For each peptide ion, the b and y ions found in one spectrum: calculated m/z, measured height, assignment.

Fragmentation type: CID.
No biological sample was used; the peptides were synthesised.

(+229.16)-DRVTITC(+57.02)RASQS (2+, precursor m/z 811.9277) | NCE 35
mz[1389.747] = 1 "b10"
mz[1278.658] = 1 "y11"
mz[1122.557] = 82 "y10"
mz[1075.577] = 3 "b7"
mz[1023.489] = 18 "y9"
mz[922.441] = 8 "y8"
mz[915.546] = 10 "b6"
mz[814.498] = 5 "b5"
mz[759.406] = 48 "b11²⁺"
mz[708.309] = 5 "y6"
mz[701.414] = 19 "b4"
mz[695.377] = 11 "b10²⁺"
mz[651.861] = 6 "b9²⁺"
mz[616.343] = 17 "b8²⁺"
mz[600.367] = 12 "b3"
mz[548.279] = 3 "y5"
mz[501.298] = 100 "b2"
mz[458.277] = 1 "b6²⁺"

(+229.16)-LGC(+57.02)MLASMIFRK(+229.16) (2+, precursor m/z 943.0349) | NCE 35
mz[1542.816] = 75 "y11"
mz[1509.794] = 54 "b11"
mz[1485.794] = 18 "y10"
mz[1353.693] = 21 "b10"
mz[1325.764] = 43 "y9"
mz[1206.625] = 50 "b9"
mz[1194.723] = 61 "y8"
mz[1093.541] = 32 "b8"
mz[1081.639] = 79 "y7"
mz[1010.602] = 64 "y6"
mz[962.500] = 25 "b7"
mz[923.570] = 29 "y5"
mz[875.468] = 64 "b6"
mz[804.431] = 89 "b5"
mz[792.529] = 36 "y4"
mz[771.911] = 32 "y11²⁺"
mz[755.401] = 64 "b11²⁺"
mz[743.401] = 21 "y10²⁺"
mz[691.347] = 57 "b4"
mz[679.445] = 36 "y3"
mz[663.385] = 39 "y9²⁺"
mz[597.865] = 11 "y8²⁺"
mz[560.306] = 43 "b3"
mz[541.323] = 11 "y7²⁺"
mz[532.377] = 25 "y2"
mz[505.805] = 14 "y6²⁺"
mz[400.276] = 18 "b2"
mz[376.276] = 100 "y1"
mz[343.254] = 36 "b1"

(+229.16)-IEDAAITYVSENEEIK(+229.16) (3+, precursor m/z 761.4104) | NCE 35
mz[1535.779] = 1 "b12"
mz[1421.736] = 6 "b11"
mz[1339.694] = 1 "y9"
mz[1292.694] = 5 "b10"
mz[1205.661] = 49 "b9"
mz[1176.631] = 3 "y8"
mz[1106.593] = 17 "b8"
mz[1077.562] = 22 "y7"
mz[990.531] = 11 "y6"
mz[970.489] = 1 "y15²⁺"
mz[943.530] = 24 "b7"
mz[905.967] = 2 "y14²⁺"
mz[861.488] = 24 "y5"
mz[848.454] = 1 "y13²⁺"
mz[842.482] = 38 "b6"
mz[812.935] = 4 "y12²⁺"
mz[747.445] = 18 "y4"
mz[729.398] = 31 "b5"
mz[720.875] = 5 "y10²⁺"
mz[670.351] = 9 "y9²⁺"
mz[658.361] = 7 "b4"
mz[618.402] = 34 "y3"
mz[588.819] = 18 "y8²⁺"
mz[587.324] = 6 "b3"
mz[539.285] = 7 "y7²⁺"
mz[489.360] = 54 "y2"
mz[472.297] = 9 "b2"
mz[431.248] = 2 "y5²⁺"
mz[376.276] = 100 "y1"
mz[374.226] = 2 "y4²⁺"
mz[343.254] = 3 "b1"

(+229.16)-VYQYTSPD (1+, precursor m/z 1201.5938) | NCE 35
mz[1068.556] = 2 "b7"
mz[971.504] = 100 "b6"
mz[884.472] = 46 "b5"
mz[873.362] = 2 "y7"
mz[783.424] = 31 "b4"
mz[620.361] = 27 "b3"
mz[492.302] = 9 "b2"

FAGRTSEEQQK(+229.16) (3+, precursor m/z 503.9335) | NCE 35
mz[1006.459] = 9 "b9"
mz[878.400] = 23 "b8"
mz[761.435] = 2 "y4"
mz[749.358] = 24 "b7"
mz[681.862] = 16 "y10²⁺"
mz[646.344] = 83 "y9²⁺"
mz[632.393] = 11 "y3"
mz[620.315] = 8 "b6"
mz[617.833] = 4 "y8²⁺"
mz[567.762] = 63 "b10²⁺"
mz[539.783] = 4 "y7²⁺"
mz[533.283] = 4 "b5"
mz[503.733] = 1 "b9²⁺"
mz[489.259] = 20 "y6²⁺"
mz[445.743] = 6 "y5²⁺"
mz[439.704] = 26 "b8²⁺"
mz[432.235] = 10 "b4"
mz[381.221] = 5 "y4²⁺"
mz[376.276] = 100 "y1"
mz[375.182] = 11 "b7²⁺"
mz[316.700] = 14 "y3²⁺"
mz[276.134] = 3 "b3"
mz[252.671] = 9 "y2²⁺"
mz[219.113] = 12 "b2"
mz[188.642] = 1 "y1²⁺"

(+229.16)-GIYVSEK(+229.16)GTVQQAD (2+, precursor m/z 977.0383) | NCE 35
mz[1666.885] = 1 "y13"
mz[1620.936] = 3 "b11"
mz[1553.801] = 10 "y12"
mz[1492.878] = 8 "b10"
mz[1393.809] = 5 "b9"
mz[1390.738] = 7 "y11"
mz[1292.761] = 10 "b8"
mz[1291.669] = 16 "y10"
mz[1235.740] = 8 "b7"
mz[1204.637] = 5 "y9"
mz[1075.594] = 13 "y8"
mz[910.520] = 51 "b13²⁺"
mz[878.482] = 12 "b6"
mz[875.001] = 100 "b12²⁺"
mz[833.946] = 1 "y13²⁺"
mz[810.972] = 44 "b11²⁺"
mz[749.440] = 7 "b5"
mz[746.942] = 34 "b10²⁺"
mz[718.337] = 3 "y7"
mz[697.408] = 19 "b9²⁺"
mz[662.407] = 15 "b4"
mz[661.315] = 1 "y6"
mz[646.884] = 5 "b8²⁺"
mz[618.374] = 8 "b7²⁺"
mz[563.339] = 16 "b3"
mz[400.276] = 9 "b2"
mz[287.192] = 3 "b1"

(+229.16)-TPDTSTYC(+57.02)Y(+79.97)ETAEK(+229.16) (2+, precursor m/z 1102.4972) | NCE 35
mz[1873.776] = 51 "y13"
mz[1828.719] = 19 "b13"
mz[1776.724] = 6 "y12"
mz[1699.676] = 4 "b12"
mz[1661.697] = 72 "y11"
mz[1628.639] = 6 "b11"
mz[1560.649] = 17 "y10"
mz[1527.591] = 10 "b10"
mz[1473.617] = 18 "y9"
mz[1372.569] = 26 "y8"
mz[1209.506] = 17 "y7"
mz[1155.519] = 12 "b8"
mz[1049.475] = 100 "y6"
mz[995.488] = 98 "b7"
mz[937.392] = 47 "y13²⁺"
mz[888.865] = 21 "y12²⁺"
mz[832.425] = 21 "b6"
mz[831.352] = 28 "y11²⁺"
mz[806.446] = 11 "y5"
mz[780.828] = 6 "y10²⁺"
mz[737.312] = 7 "y9²⁺"
mz[731.377] = 20 "b5"
mz[686.788] = 3 "y8²⁺"
mz[677.403] = 24 "y4"
mz[644.345] = 15 "b4"
mz[605.257] = 3 "y7²⁺"
mz[576.355] = 32 "y3"
mz[543.298] = 79 "b3"
mz[505.318] = 26 "y2"
mz[428.271] = 5 "b2"
mz[376.276] = 71 "y1"
mz[331.218] = 22 "b1"

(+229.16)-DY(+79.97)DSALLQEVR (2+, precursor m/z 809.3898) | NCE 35
mz[1443.661] = 13 "b10"
mz[1344.592] = 24 "b9"
mz[1273.582] = 11 "y10"
mz[1215.550] = 14 "b8"
mz[1087.491] = 31 "b7"
mz[1030.553] = 4 "y9"
mz[974.407] = 39 "b6"
mz[915.526] = 99 "y8"
mz[861.323] = 13 "b5"
mz[828.494] = 9 "y7"
mz[790.286] = 6 "b4"
mz[757.457] = 12 "y6"
mz[703.254] = 100 "b3"
mz[644.373] = 25 "y5"
mz[588.227] = 4 "b2"
mz[531.289] = 17 "y4"
mz[515.780] = 2 "y9²⁺"
mz[403.230] = 7 "y3"
mz[345.197] = 11 "b1"
mz[274.187] = 15 "y2"